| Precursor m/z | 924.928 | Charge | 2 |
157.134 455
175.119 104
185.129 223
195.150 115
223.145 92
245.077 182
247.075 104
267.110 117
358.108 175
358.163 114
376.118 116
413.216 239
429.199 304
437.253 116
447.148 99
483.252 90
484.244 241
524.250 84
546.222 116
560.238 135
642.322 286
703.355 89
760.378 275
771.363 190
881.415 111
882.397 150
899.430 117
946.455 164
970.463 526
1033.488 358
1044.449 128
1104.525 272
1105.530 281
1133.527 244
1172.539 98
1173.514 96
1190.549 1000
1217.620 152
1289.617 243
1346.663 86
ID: AIEDMVGYAQETQHEK
Confidence: 0.99
Also possible: none in contention
Calculated monoisotopic mass: 1847.8360 Da
Species: Homo sapiens
Marked peaks: {"413.216": "y3", "642.322": "y5", "771.363": "y6", "899.430": "y7", "970.463": "y8", "1133.527": "y9", "1190.549": "y10", "1289.617": "y11", "185.129": "b2", "429.199": "b4", "560.238": "b5", "524.250": "y4-17", "881.415": "y7-18", "882.397": "y7-17", "1172.539": "y10-18", "1173.514": "y10-17", "157.134": "a2", "245.077": "internal ED", "247.075": "internal DM", "267.110": "internal HE", "358.108": "internal EDM-18", "358.163": "internal IED", "376.118": "internal EDM"}
Looks chimeric with: VGSQEELASWGHEYVR (2+), giving y1 175.119, y3 437.253, y5 703.355, y6 760.378, y7 946.455, y8 1033.488, y9 1104.525

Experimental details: Species of origin: Homo sapiens. The method of fragmentation was HCD.